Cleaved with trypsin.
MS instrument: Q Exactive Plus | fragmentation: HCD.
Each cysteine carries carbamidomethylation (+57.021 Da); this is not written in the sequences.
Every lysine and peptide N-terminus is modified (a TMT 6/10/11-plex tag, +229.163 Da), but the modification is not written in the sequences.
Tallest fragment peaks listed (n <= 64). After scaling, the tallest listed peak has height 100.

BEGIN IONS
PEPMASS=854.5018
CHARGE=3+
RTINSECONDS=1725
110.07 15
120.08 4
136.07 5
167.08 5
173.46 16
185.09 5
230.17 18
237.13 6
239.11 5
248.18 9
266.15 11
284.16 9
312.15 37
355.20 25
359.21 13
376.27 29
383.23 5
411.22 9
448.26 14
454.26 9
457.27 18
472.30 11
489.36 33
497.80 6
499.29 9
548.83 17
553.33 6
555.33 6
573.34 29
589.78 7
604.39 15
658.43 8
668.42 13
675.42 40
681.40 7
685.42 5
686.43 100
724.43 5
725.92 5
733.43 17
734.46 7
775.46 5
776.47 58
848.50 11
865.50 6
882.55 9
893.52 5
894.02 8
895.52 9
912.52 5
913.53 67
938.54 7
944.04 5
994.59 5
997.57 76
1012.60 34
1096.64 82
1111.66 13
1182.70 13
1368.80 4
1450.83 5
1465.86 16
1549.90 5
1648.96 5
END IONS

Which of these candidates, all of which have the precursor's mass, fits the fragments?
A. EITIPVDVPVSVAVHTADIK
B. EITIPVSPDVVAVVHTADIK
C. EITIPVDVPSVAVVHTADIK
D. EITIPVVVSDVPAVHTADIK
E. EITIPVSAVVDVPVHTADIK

Selected: C, EITIPVDVPSVAVVHTADIK. Series b and y, matched ions: 24 for A, 21 for B, 26 for C, 18 for D and 19 for E.

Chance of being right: 99%
Assignments:
110.07 Imm-H
167.08 int(PS-H2O)
185.09 int(PS)
230.17 intact tag
237.13 int(VH)
239.11 int(HT)
266.15 int(VPS-H2O)
284.16 int(VPS)
312.15 int(PVD)
355.20 int(PSVA)
359.21 b1
376.27 y1
383.23 int(VPSV)
411.22 int(PVDV)
448.26 y6-H2O(2+)
454.26 int(PSVAV)
457.27 y6(2+)
472.30 b2
489.36 y2
497.80 y7-H2O(2+)
553.33 int(PSVAVV)
555.33 b3-H2O
573.34 b3
604.39 y3
658.43 a4
668.42 b4-H2O
675.42 y4
686.43 b4
724.43 y12-H2O(2+)
733.43 y12(2+)
776.47 y5
848.50 precursor-H2O(3+)
882.55 b6
893.52 b15(2+)
894.02 b15(2+) M+1
895.52 y6-H2O
913.53 y6
938.54 y16(2+)
944.04 b16(2+)
994.59 y7-H2O
997.57 b7
1012.60 y7
1096.64 b8
1111.66 y8
1182.70 y9
1368.80 y11
1450.83 b12
1465.86 y12
1549.90 b13
1648.96 b14